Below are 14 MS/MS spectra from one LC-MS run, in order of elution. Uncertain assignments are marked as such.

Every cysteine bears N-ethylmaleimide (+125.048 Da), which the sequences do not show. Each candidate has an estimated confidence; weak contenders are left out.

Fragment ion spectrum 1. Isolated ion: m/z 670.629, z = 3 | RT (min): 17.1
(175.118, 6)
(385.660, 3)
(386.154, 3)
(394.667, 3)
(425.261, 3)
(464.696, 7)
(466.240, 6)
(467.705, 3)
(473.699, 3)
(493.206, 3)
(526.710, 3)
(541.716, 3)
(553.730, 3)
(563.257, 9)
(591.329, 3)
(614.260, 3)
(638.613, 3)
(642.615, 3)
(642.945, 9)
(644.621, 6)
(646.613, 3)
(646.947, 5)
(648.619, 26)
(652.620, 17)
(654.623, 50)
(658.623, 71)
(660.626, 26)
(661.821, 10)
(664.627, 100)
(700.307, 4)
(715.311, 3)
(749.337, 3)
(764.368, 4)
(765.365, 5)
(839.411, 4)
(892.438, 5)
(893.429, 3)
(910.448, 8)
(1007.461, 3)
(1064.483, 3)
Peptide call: no confident match
Measured neutral mass: 2008.865 Da

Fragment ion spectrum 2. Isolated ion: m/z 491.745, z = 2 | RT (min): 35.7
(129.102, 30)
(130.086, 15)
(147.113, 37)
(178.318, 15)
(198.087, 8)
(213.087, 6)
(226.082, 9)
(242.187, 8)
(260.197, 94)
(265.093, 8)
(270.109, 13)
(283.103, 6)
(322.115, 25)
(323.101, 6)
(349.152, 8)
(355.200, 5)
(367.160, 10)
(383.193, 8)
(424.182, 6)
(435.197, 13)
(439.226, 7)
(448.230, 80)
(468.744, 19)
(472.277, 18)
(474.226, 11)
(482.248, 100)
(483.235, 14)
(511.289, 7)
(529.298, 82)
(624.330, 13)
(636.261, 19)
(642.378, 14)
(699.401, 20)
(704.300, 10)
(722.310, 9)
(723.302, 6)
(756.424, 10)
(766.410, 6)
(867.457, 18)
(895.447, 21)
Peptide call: N[-17.0265]EGGLGPDLK
Confidence: 75%
Lower-ranked matches: other - 25%
Measured neutral mass: 981.475 Da
Labelled peaks: 147.113 is y1, 260.197 is y2, 472.277 is y4, 529.298 is y5, 642.378 is y6, 699.401 is y7, 756.424 is y8, 129.102 is y1-H2O, 130.086 is y1-NH3, 242.187 is y2-H2O, 511.289 is y5-H2O, 867.457 is y9-H2O, 323.101 is b4-H2O, 483.235 is prec-NH3++, 213.087 is int. PD, 270.109 is int. GPD, 383.193 is int. LGPD

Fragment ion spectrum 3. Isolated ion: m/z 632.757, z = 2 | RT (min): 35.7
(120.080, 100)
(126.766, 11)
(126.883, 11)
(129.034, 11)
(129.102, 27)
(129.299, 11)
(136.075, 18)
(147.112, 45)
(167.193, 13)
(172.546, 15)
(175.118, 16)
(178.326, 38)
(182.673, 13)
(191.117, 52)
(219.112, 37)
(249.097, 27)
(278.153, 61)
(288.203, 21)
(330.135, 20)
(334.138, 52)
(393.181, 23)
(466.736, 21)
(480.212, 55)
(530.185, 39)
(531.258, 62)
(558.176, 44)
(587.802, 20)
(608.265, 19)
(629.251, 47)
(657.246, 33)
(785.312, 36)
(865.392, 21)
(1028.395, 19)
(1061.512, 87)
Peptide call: FADAEVQSDMK and an aluminium ion in place of three protons (+23.958 Da), position not fixed by the fragments
Confidence: 90%
Measured neutral mass: 1263.499 Da
Labelled peaks: 147.112 is y1, 278.153 is y2, 393.181 is y3, 480.212 is y4, 608.265 is y5, 219.112 is b2, 334.138 is b3, 558.176 is b5, 657.246 is b6, 785.312 is b7, 129.102 is y1-H2O, 1028.395 is y9-H2O, 191.117 is a2, 530.185 is a5, 629.251 is a6, 120.080 is immonium F

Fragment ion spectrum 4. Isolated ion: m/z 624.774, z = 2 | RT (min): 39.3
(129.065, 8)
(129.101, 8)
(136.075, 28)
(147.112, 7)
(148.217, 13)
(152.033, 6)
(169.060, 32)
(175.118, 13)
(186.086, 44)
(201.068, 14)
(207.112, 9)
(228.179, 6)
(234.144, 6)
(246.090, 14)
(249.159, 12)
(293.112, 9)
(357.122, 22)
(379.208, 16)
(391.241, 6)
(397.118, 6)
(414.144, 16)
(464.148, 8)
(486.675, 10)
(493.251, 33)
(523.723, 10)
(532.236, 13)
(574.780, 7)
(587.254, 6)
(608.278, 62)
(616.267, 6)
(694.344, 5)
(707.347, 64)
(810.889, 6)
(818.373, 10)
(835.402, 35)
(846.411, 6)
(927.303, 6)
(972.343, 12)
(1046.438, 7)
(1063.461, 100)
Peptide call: GQCQVN[+0.9840]NGFR
Confidence: 80%
Lower-ranked matches: GQCQVNN[+0.9840]GFR - 20%
Measured neutral mass: 1247.533 Da
Labelled peaks (top candidate): 175.118 is y1, 379.208 is y3, 493.251 is y4, 608.278 is y5, 707.347 is y6, 835.402 is y7, 1063.461 is y8, 532.236 is y8++, 186.086 is b2, 414.144 is b3, 818.373 is y7-NH3, 1046.438 is y8-NH3, 523.723 is y8-NH3++, 169.060 is b2-NH3, 397.118 is b3-NH3, 616.267 is prec-NH3++, 357.122 is int. QC

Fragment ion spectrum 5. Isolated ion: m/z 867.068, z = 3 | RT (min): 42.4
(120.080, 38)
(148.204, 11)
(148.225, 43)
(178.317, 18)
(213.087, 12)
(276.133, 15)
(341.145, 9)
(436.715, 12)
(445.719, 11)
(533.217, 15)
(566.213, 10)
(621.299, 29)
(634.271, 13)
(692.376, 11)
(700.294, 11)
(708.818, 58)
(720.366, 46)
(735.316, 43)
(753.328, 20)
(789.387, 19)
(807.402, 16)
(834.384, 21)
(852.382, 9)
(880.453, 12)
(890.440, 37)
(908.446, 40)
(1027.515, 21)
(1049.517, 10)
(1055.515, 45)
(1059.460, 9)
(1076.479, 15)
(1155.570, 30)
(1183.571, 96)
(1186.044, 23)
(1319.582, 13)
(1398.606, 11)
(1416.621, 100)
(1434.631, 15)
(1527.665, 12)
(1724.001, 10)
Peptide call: not identified
Measured neutral mass: 2598.182 Da

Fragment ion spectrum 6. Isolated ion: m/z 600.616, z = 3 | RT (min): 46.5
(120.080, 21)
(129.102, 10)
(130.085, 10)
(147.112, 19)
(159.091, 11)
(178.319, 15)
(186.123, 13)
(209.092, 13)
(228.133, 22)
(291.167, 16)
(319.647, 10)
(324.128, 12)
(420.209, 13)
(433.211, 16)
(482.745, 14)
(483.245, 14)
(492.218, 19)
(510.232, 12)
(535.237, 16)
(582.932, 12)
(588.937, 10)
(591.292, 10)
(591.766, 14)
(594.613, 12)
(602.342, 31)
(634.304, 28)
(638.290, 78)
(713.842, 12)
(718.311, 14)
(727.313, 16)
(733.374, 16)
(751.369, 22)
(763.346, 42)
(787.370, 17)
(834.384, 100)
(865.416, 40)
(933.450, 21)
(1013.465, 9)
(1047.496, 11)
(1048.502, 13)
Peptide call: EPFFH[+15.9949]GHSNEDQLVK
Confidence: 20%
Lower-ranked matches: EPFFHGH[+15.9949]SNEDQLVK - 20%; other - 60%
Measured neutral mass: 1798.826 Da
Labelled peaks (top candidate): 147.112 is y1, 602.342 is y5, 713.842 is y12++, 787.370 is y13++, 535.237 is b9++, 129.102 is y1-H2O, 130.085 is y1-NH3, 209.092 is b2-H2O, 594.613 is prec-H2O+++, 120.080 is immonium F

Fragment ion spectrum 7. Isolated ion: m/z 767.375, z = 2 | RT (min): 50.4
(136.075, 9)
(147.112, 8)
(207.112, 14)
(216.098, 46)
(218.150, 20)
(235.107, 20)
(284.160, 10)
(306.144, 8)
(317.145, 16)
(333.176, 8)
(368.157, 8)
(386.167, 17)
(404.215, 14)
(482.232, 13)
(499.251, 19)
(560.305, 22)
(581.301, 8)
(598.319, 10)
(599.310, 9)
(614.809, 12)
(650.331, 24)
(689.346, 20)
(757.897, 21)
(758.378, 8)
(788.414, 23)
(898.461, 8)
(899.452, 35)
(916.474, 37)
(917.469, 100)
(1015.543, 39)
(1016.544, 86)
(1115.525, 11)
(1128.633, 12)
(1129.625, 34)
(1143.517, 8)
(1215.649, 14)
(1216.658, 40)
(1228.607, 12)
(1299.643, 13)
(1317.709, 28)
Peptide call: YAALTDPT[-18.0106]QLDSEK
Confidence: 10%
Lower-ranked matches: YAALT[-18.0106]DPTQLDSEK - 5%; YAALTDPTQLD[-18.0106]SEK - 5%; YAALTDPTQLDS[-18.0106]EK - 5%; other - 75%
Measured neutral mass: 1532.735 Da
Labelled peaks (top candidate): 147.112 is y1, 899.452 is y8, 1115.525 is y10, 1228.607 is y11, 614.809 is y11++, 1299.643 is y12, 650.331 is y12++, 235.107 is b2, 306.144 is b3, 207.112 is a2, 758.378 is prec-H2O++, 136.075 is immonium Y

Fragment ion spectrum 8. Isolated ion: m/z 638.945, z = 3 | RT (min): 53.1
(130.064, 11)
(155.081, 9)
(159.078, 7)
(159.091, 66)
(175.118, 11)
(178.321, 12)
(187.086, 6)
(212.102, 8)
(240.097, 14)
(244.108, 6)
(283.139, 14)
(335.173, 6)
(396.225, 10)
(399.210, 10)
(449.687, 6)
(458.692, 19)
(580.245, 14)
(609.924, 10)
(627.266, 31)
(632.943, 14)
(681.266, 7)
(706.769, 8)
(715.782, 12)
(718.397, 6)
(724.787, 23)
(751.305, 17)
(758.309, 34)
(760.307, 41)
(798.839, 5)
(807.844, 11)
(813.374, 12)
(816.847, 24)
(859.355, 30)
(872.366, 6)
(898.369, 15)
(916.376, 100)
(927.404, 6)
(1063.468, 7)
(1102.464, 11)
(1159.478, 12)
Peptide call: AT[-18.0106]QLASSDGWGTMCSHR
Confidence: 85%
Lower-ranked matches: other - 15%
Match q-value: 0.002 | Measured neutral mass: 1913.813 Da
Labelled peaks: 175.118 is y1, 399.210 is y3, 627.266 is y4, 758.309 is y5, 859.355 is y6, 916.376 is y7, 458.692 is y7++, 1102.464 is y8, 1159.478 is y9, 580.245 is y9++, 681.266 is y11++, 724.787 is y12++, 760.307 is y13++, 816.847 is y14++, 155.081 is b2, 283.139 is b3, 396.225 is b4, 813.374 is b9, 898.369 is y7-H2O, 449.687 is y7-H2O++, 715.782 is y12-H2O++, 751.305 is y13-H2O++, 807.844 is y14-H2O++, 872.366 is y15-NH3++, 632.943 is prec-H2O+++, 159.078 is int. AS, 212.102 is int. T[-18.0106]Q, 244.108 is int. GW, 159.091 is immonium W

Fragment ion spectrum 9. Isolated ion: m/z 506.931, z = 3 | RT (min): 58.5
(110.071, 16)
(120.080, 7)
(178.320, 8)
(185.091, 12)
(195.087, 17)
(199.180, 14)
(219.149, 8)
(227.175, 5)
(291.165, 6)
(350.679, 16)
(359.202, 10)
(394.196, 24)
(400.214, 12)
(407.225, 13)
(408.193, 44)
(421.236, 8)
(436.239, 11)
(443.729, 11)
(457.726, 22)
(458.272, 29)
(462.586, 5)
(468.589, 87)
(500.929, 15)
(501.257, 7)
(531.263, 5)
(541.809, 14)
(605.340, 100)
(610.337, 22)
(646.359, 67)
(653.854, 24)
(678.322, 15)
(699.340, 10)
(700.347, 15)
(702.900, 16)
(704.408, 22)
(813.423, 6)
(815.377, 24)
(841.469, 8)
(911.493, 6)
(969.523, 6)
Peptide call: DPSHIQHVFVSPR
Confidence: 99%
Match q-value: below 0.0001 | Measured neutral mass: 1517.771 Da
Labelled peaks: 359.202 is y3, 458.272 is y4, 605.340 is y5, 704.408 is y6, 841.469 is y7, 421.236 is y7++, 969.523 is y8, 541.809 is y9++, 610.337 is y10++, 407.225 is y10+++, 653.854 is y11++, 436.239 is y11+++, 468.589 is y12+++, 678.322 is b6, 815.377 is b7, 408.193 is b7++, 457.726 is b8++, 531.263 is b9++, 185.091 is a2, 500.929 is prec-H2O+++, 501.257 is prec-NH3+++, 700.347 is int. PSHIQH, 110.071 is immonium H, 120.080 is immonium F

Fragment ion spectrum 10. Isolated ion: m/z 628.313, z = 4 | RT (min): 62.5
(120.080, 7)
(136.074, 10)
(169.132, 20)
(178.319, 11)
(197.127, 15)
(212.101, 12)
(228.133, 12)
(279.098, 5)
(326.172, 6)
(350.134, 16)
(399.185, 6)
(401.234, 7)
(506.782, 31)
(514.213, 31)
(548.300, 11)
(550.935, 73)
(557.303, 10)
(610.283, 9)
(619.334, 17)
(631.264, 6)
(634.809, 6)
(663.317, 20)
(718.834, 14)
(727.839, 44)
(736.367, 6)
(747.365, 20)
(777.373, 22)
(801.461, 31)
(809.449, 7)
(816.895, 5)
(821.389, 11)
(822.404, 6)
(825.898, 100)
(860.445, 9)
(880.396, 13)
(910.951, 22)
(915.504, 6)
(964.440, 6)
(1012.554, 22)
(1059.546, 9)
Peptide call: VQADYLGLPVEGPYKPEH[+15.9949]YRY
Confidence: 35%
Lower-ranked matches: other - 65%
Measured neutral mass: 2509.223 Da
Labelled peaks: 880.396 is y6, 634.809 is y9++, 663.317 is y10++, 727.839 is y11++, 777.373 is y12++, 825.898 is y13++, 550.935 is y13+++, 910.951 is y15++, 228.133 is b2, 747.365 is b7, 860.445 is b8, 718.834 is y11-H2O++, 816.895 is y13-H2O++, 169.132 is int. PV-CO, 197.127 is int. PV, 279.098 is int. DY, 326.172 is int. PVE, 350.134 is int. ADY, 136.074 is immonium Y

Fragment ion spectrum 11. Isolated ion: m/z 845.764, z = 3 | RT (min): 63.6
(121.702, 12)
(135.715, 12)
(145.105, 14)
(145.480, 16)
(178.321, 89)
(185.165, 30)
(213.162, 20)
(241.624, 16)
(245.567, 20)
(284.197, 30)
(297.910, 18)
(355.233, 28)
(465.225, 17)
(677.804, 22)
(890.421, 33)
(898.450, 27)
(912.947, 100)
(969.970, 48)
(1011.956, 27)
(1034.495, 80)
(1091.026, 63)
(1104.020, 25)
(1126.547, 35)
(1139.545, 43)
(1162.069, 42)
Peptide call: VIAAIENPNDVCVISARPYGH[+15.9949]R
Confidence: 30%
Lower-ranked matches: other - 70%
Measured neutral mass: 2534.270 Da
Labelled peaks: 912.947 is y15++, 969.970 is y16++, 1034.495 is y17++, 1091.026 is y18++, 1126.547 is y19++, 1162.069 is y20++, 213.162 is b2, 284.197 is b3, 355.233 is b4, 185.165 is a2

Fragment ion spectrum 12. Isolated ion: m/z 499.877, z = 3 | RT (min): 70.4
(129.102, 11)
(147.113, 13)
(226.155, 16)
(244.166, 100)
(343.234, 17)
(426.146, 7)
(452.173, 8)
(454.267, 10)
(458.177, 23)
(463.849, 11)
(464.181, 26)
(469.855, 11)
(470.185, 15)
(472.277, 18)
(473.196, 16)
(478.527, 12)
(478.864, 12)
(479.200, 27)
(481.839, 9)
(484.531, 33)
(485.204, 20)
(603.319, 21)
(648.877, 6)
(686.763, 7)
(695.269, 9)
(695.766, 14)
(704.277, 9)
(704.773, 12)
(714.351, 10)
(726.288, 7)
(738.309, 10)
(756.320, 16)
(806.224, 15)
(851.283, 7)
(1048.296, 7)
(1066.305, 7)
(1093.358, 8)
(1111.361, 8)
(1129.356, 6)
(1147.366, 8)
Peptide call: CDTPSLEMEVPK with an aluminium ion in place of three protons (+23.958 Da); the site is not settled
Confidence: 90%
Measured neutral mass: 1496.609 Da
Labelled peaks: 147.113 is y1, 244.166 is y2, 343.234 is y3, 472.277 is y4, 603.319 is y5, 756.320 is y6, 129.102 is y1-H2O, 226.155 is y2-H2O, 454.267 is y4-H2O, 738.309 is y6-H2O

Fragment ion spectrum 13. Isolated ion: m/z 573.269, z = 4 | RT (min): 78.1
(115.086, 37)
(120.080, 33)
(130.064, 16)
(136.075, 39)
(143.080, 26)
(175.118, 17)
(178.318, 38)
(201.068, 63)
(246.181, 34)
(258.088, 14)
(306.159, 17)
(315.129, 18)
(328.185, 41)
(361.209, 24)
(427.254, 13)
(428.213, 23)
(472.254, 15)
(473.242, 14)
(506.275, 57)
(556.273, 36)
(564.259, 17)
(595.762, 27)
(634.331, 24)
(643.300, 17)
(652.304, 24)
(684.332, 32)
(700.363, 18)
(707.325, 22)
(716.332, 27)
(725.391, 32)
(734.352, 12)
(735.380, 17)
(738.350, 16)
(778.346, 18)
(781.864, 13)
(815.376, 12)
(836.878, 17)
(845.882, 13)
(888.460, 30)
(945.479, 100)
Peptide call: AAGDLQQMQIAQFETQSLMR + an aluminium ion in place of three protons (+23.958 Da) (site open)
Confidence: 90%
Measured neutral mass: 2289.047 Da
Labelled peaks: 175.118 is y1, 306.159 is y2, 506.275 is y4, 634.331 is y5, 735.380 is y6, 738.350 is y12++, 143.080 is b2, 315.129 is b4, 428.213 is b5, 556.273 is b6, 684.332 is b7, 815.376 is b8, 115.086 is a2, 120.080 is immonium F

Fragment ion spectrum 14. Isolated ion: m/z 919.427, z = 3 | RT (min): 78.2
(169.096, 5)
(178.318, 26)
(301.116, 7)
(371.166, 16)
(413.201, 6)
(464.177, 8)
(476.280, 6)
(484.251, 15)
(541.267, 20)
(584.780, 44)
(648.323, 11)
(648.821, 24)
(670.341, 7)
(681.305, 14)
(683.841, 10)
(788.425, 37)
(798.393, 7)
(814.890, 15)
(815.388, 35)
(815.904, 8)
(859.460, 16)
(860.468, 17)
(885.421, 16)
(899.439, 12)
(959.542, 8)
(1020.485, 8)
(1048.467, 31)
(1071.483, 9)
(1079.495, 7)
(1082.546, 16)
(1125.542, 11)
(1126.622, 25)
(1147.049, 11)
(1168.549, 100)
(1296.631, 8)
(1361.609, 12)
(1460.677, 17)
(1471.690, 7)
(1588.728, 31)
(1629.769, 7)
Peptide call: AN[+0.9840]NYEEGRIPSEVQPWSQWIGSHA
Confidence: 65%
Lower-ranked matches: ANN[+0.9840]YEEGRIPSEVQPWSQWIGSHA - 35%
Measured neutral mass: 2755.259 Da
Labelled peaks (top candidate): 371.166 is y4, 484.251 is y5, 670.341 is y6, 798.393 is y7, 885.421 is y8, 1071.483 is y9, 1168.549 is y10, 584.780 is y10++, 1296.631 is y11, 648.821 is y11++, 1082.546 is y19++, 1147.049 is y20++, 301.116 is b3, 464.177 is b4, 1048.467 is b9, 1361.609 is b12, 681.305 is b12++, 1460.677 is b13, 1588.728 is b14

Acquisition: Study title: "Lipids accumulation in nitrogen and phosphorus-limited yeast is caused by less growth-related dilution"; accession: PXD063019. The study's record names Yarrowia lipolytica and Rhodotorula toruloides. The sample: strain: IFO0880; material: cells; method: label-free data-dependent acquisition, Orbitrap Fusion Lumos. Protease for the digest: trypsin. The experiment used HCD for fragmentation.